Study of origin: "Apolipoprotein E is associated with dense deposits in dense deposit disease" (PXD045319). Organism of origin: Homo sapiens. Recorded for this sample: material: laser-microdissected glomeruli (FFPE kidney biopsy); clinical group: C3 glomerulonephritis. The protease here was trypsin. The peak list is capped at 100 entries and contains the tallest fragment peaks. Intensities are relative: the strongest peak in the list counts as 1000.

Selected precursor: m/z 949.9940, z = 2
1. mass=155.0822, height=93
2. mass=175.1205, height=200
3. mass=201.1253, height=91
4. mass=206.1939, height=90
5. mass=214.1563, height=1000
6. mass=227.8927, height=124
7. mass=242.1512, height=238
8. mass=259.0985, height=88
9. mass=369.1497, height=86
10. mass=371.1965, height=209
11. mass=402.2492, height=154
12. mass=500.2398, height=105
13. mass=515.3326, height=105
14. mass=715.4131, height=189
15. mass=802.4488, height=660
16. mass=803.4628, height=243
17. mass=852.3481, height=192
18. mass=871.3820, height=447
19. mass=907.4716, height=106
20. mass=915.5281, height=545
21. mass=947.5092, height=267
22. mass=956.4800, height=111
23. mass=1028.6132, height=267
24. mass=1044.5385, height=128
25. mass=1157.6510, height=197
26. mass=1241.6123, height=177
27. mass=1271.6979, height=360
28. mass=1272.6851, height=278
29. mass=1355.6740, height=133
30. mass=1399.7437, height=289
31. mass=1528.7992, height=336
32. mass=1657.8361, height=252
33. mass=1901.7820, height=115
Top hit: (cam)-ALEEQNELLSAELGGLR
Confidence: 0.70
Alternatives: none in contention
Neutral mass: 1897.973 Da
Explained peaks: 175.1205 [y1] | 201.1253 [internal LS] | 214.1563 [a2] | 242.1512 [b2] | 371.1965 [b3] | 402.2492 [y4] | 500.2398 [b4] | 515.3326 [y5] | 715.4131 [y7] | 802.4488 [y8] | 871.3820 [b7] | 915.5281 [y9] | 1028.6132 [y10] | 1157.6510 [y11] | 1271.6979 [y12] | 1399.7437 [y13] | 1528.7992 [y14] | 1657.8361 [y15]